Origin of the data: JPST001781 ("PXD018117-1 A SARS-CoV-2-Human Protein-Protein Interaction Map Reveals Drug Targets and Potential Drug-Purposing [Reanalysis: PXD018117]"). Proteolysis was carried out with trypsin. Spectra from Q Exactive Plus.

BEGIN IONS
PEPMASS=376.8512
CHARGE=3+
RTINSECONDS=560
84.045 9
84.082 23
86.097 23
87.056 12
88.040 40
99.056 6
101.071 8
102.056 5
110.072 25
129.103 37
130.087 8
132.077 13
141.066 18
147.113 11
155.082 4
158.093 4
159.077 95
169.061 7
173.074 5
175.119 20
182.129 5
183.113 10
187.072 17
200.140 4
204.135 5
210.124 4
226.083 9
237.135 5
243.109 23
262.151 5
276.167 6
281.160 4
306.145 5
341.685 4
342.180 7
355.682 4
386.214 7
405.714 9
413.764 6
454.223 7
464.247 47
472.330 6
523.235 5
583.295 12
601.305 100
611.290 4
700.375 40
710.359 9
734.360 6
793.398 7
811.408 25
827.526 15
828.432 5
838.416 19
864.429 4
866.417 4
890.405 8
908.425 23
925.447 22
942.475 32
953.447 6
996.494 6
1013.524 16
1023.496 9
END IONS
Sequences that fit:
- DANQVHSTTR - 99%
Modifications: none
Elemental formula: C44H73N17O18
Error: -0.2 ppm
Explained intensity: 61%
Measured neutral mass: 1127.532 Da
Residues the ladder does not order: D1-A2, S7-T8
Fragment matches:
y5+ 601.305
a2+ 159.077
y4+ 464.247
y6+ 700.375
a1+ 88.040
y8+ 942.475
y7-NH3+ 811.408
imm. H 110.072
int NQ 243.109
y8-NH3+ 925.447
y1+ 175.119
b2+ 187.072
y5-H2O+ 583.295
imm. N 87.056
y7-H2O++ 405.714
imm. Q-NH3 84.045
imm. Q 101.071
y6-NH3++ 342.180
b2-H2O+ 169.061
y2+ 276.167
y9-NH3+ 996.494
y7+ 828.432
int VH 237.135
y1-NH3+ 158.093
y6-H2O++ 341.685